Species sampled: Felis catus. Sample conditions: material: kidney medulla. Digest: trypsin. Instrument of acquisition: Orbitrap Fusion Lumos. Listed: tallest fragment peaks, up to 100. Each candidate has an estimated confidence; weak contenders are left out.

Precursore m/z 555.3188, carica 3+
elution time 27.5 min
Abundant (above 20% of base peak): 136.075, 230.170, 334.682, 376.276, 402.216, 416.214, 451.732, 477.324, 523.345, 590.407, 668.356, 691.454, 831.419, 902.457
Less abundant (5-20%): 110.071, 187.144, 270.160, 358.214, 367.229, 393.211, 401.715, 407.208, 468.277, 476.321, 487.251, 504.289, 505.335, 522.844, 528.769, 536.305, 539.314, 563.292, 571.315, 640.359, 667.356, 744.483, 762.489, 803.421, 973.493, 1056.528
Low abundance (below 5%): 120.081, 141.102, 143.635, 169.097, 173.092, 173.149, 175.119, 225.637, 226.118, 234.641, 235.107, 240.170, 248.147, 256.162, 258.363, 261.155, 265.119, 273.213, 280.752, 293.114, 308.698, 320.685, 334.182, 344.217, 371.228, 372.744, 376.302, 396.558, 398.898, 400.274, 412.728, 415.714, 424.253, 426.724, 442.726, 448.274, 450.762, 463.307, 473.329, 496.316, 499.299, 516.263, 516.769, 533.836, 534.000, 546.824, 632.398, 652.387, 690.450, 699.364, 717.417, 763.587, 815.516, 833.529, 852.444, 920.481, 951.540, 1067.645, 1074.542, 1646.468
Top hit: (tmt)-HTAEYAATITK(tmt)
Certainty: firm, 99%
Competing matches: none in contention
Molecular formula: C69[13C]8H124N16[15N]2O22 | Error: -0.1 ppm | Bond coverage: 10 of 10 | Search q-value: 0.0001 | Source protein: Aminopeptidase (ENPEP, A0ABI7YXB6) | Location: 312-322 | Taxon: Felis catus
Fragment assignments: 110.071 (Imm-H); 136.075 (Imm-Y); 173.092 (internal TA); 225.637 (b2-H2O++); 230.170 (cleaved tag); 234.641 (b2++); 235.107 (internal YA); 261.155 (b3-H2O++); 265.119 (internal EY-CO); 270.160 (b3++); 293.114 (internal EY); 334.682 (b4++); 367.229 (b1+); 372.744 (y5-H2O++); 376.276 (y1+); 407.208 (b5-H2O++); 416.214 (b5++); 442.726 (b6-H2O++); 451.732 (b6++); 468.277 (b2+); 477.324 (y2+); 487.251 (b7++); 528.769 (b8-H2O++); 539.314 (b3+); 590.407 (y3+); 640.359 (y10-H2O++); 668.356 (b4+); 691.454 (y4+); 744.483 (y5-H2O+); 762.489 (y5+); 803.421 (a5+); 815.516 (y6-H2O+); 831.419 (b5+); 833.529 (y6+); 902.457 (b6+); 973.493 (b7+); 1056.528 (b8-H2O+); 1074.542 (b8+)